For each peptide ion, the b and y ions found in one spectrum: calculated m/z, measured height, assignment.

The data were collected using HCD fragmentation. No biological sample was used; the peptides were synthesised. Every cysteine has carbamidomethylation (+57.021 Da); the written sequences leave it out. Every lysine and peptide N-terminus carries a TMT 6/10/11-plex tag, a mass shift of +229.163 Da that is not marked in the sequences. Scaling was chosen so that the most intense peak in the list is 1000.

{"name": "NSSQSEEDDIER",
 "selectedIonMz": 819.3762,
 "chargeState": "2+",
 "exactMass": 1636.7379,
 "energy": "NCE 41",
 "mz": [175.119, 304.162, 344.213, 417.246, 431.245, 518.277, 532.273, 646.336, 647.299, 733.368, 776.342, 862.410, 905.385, 991.453, 992.417, 1106.480, 1120.475, 1207.507, 1221.507, 1294.539, 1334.591],
 "i": [960, 120, 360, 1000, 220, 220, 660, 320, 190, 180, 140, 190, 40, 90, 130, 160, 30, 70, 410, 100, 20],
 "ann": ["y(1)", "y(2)", "b(1)", "y(3)", "b(2)", "b(3)", "y(4)", "b(4)", "y(5)", "b(5)", "y(6)", "b(6)", "y(7)", "b(7)", "y(8)", "b(8)", "y(9)", "y(10)", "b(9)", "y(11)", "b(10)"]}

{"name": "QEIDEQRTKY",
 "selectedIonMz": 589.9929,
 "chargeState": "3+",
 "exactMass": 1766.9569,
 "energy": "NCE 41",
 "mz": [182.081, 358.229, 398.748, 462.777, 487.271, 527.298, 539.339, 564.796, 584.812, 600.355, 640.387, 705.875, 715.382, 844.425, 924.546, 972.484, 1053.589, 1168.616, 1229.632, 1281.700, 1410.743],
 "i": [40, 280, 30, 510, 640, 470, 260, 60, 40, 220, 360, 90, 1000, 250, 20, 50, 20, 40, 20, 20, 40],
 "ann": ["y(1)", "b(1)", "y(4) 2+", "y(5) 2+", "b(2)", "y(6) 2+", "y(2)", "b(7) 2+", "y(7) 2+", "b(3)", "y(3)", "y(9) 2+", "b(4)", "b(5)", "y(5)", "b(6)", "y(6)", "y(7)", "b(8)", "y(8)", "y(9)"]}

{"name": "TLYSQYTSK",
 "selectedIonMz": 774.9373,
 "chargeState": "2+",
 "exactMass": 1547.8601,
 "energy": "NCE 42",
 "mz": [331.218, 376.276, 444.302, 463.308, 564.355, 607.365, 694.397, 727.419, 822.456, 855.477, 942.509, 985.519, 1086.567, 1105.573, 1218.657],
 "i": [1000, 320, 620, 350, 290, 270, 160, 160, 170, 50, 110, 70, 30, 60, 30],
 "ann": ["b(1)", "y(1)", "b(2)", "y(2)", "y(3)", "b(3)", "b(4)", "y(4)", "b(5)", "y(5)", "y(6)", "b(6)", "b(7)", "y(7)", "y(8)"]}

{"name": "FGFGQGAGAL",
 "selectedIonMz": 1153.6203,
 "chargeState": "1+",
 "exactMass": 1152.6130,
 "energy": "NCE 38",
 "mz": [132.102, 203.139, 377.239, 388.219, 434.260, 581.328, 638.350, 766.409, 823.430, 894.467, 951.489, 1022.526],
 "i": [30, 30, 840, 20, 1000, 710, 590, 600, 540, 280, 290, 70],
 "ann": ["y(1)", "y(2)", "b(1)", "y(5)", "b(2)", "b(3)", "b(4)", "b(5)", "b(6)", "b(7)", "b(8)", "b(9)"]}

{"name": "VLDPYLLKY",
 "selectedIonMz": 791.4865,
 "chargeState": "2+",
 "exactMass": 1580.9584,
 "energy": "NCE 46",
 "mz": [329.239, 442.323, 539.339, 557.350, 652.423, 654.402, 765.507, 817.466, 928.570, 930.550, 1025.623, 1043.634],
 "i": [610, 260, 250, 1000, 140, 70, 100, 120, 30, 60, 110, 10],
 "ann": ["b(1)", "b(2)", "y(2)", "b(3)", "y(3)", "b(4)", "y(4)", "b(5)", "y(5)", "b(6)", "y(6)", "b(7)"]}

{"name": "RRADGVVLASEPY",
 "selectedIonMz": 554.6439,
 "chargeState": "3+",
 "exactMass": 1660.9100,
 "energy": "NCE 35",
 "mz": [182.081, 279.134, 364.722, 393.233, 442.767, 492.301, 548.843, 584.362, 627.878, 692.399, 728.436],
 "i": [210, 1000, 200, 30, 60, 190, 260, 230, 180, 390, 40],
 "ann": ["y(1)", "y(2)", "b(4) 2+", "b(5) 2+", "b(6) 2+", "b(7) 2+", "b(8) 2+", "b(9) 2+", "b(10) 2+", "b(11) 2+", "b(4)"]}

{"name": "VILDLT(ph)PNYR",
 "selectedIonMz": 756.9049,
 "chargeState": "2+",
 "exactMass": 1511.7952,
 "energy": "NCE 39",
 "mz": [175.119, 329.239, 338.182, 442.323, 549.278, 555.407, 670.434, 783.518],
 "i": [350, 770, 110, 480, 1000, 200, 910, 110],
 "ann": ["y(1)", "b(1)", "y(2)", "b(2)", "y(4)", "b(3)", "b(4)", "b(5)"]}

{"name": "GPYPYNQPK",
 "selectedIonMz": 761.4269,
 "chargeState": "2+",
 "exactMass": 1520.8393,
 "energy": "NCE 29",
 "mz": [287.192, 376.276, 473.328, 488.277, 547.308, 601.387, 618.335, 715.430, 807.424, 878.493, 921.467, 975.546, 1049.525, 1235.662],
 "i": [270, 80, 1000, 120, 730, 130, 230, 200, 160, 40, 200, 720, 650, 230],
 "ann": ["b(1)", "y(1)", "y(2)", "y(6) 2+", "b(3)", "y(3)", "y(8) 2+", "y(4)", "b(5)", "y(5)", "b(6)", "y(6)", "b(7)", "y(8)"]}

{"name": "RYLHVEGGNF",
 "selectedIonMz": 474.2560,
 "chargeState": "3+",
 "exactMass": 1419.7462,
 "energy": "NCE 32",
 "mz": [166.086, 280.129, 400.242, 449.777, 514.298, 542.809, 549.335, 571.319, 628.341, 662.419, 799.478, 898.546],
 "i": [230, 10, 570, 270, 480, 260, 30, 620, 1000, 40, 100, 20],
 "ann": ["y(1)", "y(2)", "b(4) 2+", "b(5) 2+", "b(6) 2+", "b(7) 2+", "b(2)", "b(8) 2+", "b(9) 2+", "b(3)", "b(4)", "b(5)"]}

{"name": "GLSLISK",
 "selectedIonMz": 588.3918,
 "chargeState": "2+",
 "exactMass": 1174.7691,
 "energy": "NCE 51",
 "mz": [287.192, 376.276, 400.276, 445.300, 463.308, 487.308, 576.392, 600.392, 689.476, 713.476, 776.508, 800.508],
 "i": [670, 180, 480, 20, 300, 1000, 90, 320, 20, 50, 30, 20],
 "ann": ["b(1)", "y(1)", "b(2)", "y(6) 2+", "y(2)", "b(3)", "y(3)", "b(4)", "y(4)", "b(5)", "y(5)", "b(6)"]}

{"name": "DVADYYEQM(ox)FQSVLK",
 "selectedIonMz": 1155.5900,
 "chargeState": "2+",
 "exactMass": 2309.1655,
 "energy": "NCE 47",
 "mz": [345.197, 376.276, 444.266, 489.360, 515.303, 588.428, 630.330, 675.460, 793.393, 803.519, 950.587, 956.456, 1085.499, 1213.557],
 "i": [1000, 310, 300, 160, 200, 60, 1000, 40, 230, 10, 20, 90, 60, 20],
 "ann": ["b(1)", "y(1)", "b(2)", "y(2)", "b(3)", "y(3)", "b(4)", "y(4)", "b(5)", "y(5)", "y(6)", "b(6)", "b(7)", "b(8)"]}

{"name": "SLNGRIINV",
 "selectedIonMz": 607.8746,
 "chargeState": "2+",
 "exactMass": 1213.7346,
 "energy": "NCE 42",
 "mz": [118.086, 232.129, 317.202, 379.230, 430.286, 435.772, 492.314, 544.329, 549.335, 601.351, 671.420, 785.463, 898.547],
 "i": [40, 260, 540, 1000, 560, 200, 220, 540, 240, 340, 120, 140, 140],
 "ann": ["y(1)", "y(2)", "b(1)", "b(5) 2+", "b(2)", "b(6) 2+", "b(7) 2+", "b(3)", "b(8) 2+", "b(4)", "y(6)", "y(7)", "y(8)"]}

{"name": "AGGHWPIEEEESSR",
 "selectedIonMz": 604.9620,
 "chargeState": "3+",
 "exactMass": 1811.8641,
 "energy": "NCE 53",
 "mz": [175.119, 262.151, 276.658, 301.207, 349.183, 358.229, 369.698, 415.250, 418.224, 478.226, 552.309, 607.268, 736.311, 865.353, 978.437],
 "i": [200, 50, 60, 250, 120, 500, 20, 1000, 10, 50, 150, 40, 30, 20, 10],
 "ann": ["y(1)", "y(2)", "b(4) 2+", "b(1)", "y(3)", "b(2)", "b(5) 2+", "b(3)", "b(6) 2+", "y(4)", "b(4)", "y(5)", "y(6)", "y(7)", "y(8)"]}

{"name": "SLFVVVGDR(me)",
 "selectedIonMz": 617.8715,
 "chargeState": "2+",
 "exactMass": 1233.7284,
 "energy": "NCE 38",
 "mz": [189.135, 304.162, 317.202, 361.183, 430.286, 460.251, 559.320, 577.355, 658.388, 676.423, 775.492, 805.457, 874.560, 918.541, 931.581, 1046.608],
 "i": [1000, 20, 300, 50, 180, 60, 80, 260, 80, 280, 200, 90, 50, 60, 20, 90],
 "ann": ["y(1)", "y(2)", "b(1)", "y(3)", "b(2)", "y(4)", "y(5)", "b(3)", "y(6)", "b(4)", "b(5)", "y(7)", "b(6)", "y(8)", "b(7)", "b(8)"]}